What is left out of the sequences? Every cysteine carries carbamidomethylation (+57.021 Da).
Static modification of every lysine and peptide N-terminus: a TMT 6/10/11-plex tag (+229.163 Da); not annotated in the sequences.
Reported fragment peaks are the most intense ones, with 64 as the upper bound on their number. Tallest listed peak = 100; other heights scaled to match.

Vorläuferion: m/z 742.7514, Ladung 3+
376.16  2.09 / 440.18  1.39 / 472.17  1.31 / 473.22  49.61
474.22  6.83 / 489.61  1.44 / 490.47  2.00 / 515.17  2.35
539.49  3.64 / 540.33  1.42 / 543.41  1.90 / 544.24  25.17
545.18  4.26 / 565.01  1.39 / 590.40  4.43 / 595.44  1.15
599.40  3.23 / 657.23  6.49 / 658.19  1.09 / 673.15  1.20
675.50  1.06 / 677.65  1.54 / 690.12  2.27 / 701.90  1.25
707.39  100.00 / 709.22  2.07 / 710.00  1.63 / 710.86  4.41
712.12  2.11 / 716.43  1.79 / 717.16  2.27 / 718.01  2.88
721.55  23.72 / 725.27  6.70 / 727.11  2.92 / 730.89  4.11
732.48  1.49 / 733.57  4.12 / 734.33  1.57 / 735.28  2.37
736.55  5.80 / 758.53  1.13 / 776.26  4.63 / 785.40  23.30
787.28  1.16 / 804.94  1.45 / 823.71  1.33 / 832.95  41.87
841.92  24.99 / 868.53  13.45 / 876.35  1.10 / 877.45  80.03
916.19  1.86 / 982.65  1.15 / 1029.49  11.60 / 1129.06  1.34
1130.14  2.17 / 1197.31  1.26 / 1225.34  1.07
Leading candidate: AGSEVENLPVENTLAPK
Certainty: 99%
Other candidates: none found
Chemical formula: C92[13C]8H166N22[15N]2O32; Calculated monoisotopic mass: 2225.2309 Da; Bond coverage: 5 of 16; Protein: Trimethylguanosine synthase (Tgs1, Q923W1); Species: Mus musculus; Neutral mass: 2225.232 Da
Assignments: y1 376.16, y2 473.22, y2 isotope 474.22, b8²⁺ 515.17, y3 544.24, y3 isotope 545.18, y9-H2O²⁺ 590.40, y9²⁺ 599.40, y4 657.23, y4 isotope 658.19, b13-H2O²⁺ 776.26, b13²⁺ 785.40, b14-H2O²⁺ 832.95, b14²⁺ 841.92, b15-H2O²⁺ 868.53, b15²⁺ 877.45, b8 1029.49

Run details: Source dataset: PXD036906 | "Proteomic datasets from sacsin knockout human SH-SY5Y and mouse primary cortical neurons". The sample is from Mus musculus. The protein sample was treated with trypsin for digestion. Fragmentation was carried out by CID. Fragment tolerance: 0.5 m/z.